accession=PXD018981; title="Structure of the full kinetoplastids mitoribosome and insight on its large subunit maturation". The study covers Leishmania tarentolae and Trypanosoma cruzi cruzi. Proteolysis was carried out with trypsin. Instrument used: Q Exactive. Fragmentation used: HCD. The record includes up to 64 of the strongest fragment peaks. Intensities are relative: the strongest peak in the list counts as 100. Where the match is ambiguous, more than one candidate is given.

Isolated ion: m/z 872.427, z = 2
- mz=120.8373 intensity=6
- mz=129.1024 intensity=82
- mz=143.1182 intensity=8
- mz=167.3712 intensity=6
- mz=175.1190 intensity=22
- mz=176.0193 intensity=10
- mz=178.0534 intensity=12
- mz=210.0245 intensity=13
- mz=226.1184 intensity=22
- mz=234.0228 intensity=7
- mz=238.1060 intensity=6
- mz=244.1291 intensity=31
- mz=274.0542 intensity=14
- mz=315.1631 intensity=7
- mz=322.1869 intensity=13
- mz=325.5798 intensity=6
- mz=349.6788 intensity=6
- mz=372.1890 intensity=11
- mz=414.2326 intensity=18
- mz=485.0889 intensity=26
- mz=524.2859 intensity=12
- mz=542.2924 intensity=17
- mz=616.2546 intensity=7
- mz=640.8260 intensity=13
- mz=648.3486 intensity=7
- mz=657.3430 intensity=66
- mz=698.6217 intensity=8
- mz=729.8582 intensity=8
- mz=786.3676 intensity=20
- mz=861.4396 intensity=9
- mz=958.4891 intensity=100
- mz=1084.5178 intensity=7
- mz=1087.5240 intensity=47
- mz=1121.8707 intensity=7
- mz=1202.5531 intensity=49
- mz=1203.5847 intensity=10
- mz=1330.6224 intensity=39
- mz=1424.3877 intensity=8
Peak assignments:
mz,ion
175.1190,y1
322.1869,y2
657.3430,y5
861.4396,y7
958.4891,y8
1202.5531,y10
1330.6224,y11
729.8582,y12++
414.2326,b4
542.2924,b5
786.3676,b7
1087.5240,b10
524.2859,b5-H2O
143.1182,a2
244.1291,internal DK
315.1631,internal ADK
372.1890,internal DKQ
Suggested sequence: VADKQDEPGFPTHFR
Confidence: firm
Modifications: none
Molecular formula: C78H114N22O24
Calculated monoisotopic mass: 1742.8376 Da
Share of listed intensity explained: 63%
Protein: Uncharacterized protein (LtaPh_3634700, A0A640KUV3)
Protein's organism: Leishmania tarentolae